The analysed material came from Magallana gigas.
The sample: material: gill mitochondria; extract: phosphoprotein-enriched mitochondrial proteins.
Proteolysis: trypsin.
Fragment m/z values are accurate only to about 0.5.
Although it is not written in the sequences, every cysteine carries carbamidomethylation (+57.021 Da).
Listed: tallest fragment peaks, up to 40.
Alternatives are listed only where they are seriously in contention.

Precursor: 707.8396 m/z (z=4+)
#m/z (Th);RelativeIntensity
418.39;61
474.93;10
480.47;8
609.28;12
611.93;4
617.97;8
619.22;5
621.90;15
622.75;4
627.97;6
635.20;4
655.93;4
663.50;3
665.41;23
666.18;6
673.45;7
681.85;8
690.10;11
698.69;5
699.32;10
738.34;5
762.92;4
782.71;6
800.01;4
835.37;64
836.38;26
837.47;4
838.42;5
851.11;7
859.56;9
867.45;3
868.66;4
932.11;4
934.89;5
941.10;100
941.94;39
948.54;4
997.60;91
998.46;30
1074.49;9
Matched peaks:
480.47  y4
609.28  y5
738.34  y6
835.37  y7
948.54  y8
474.93  y8 2+
859.56  b16 2+
941.10  b17 2+
997.60  b18 2+
665.41  b18 3+
418.39  b5 or y7 2+
836.38  y7 M+1
Best match: SGGDTTKPFRPELEDSYLPEEYAAR (90%)
Modified residues: none | Chemical formula: C124H186N32O44 | Calculated mass: 2827.3301 Da | Error: -0.3 ppm | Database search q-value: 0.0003 | Measured neutral mass: 2827.329 Da | Order not fixed by the main ion series: S1-S16, Y22-R25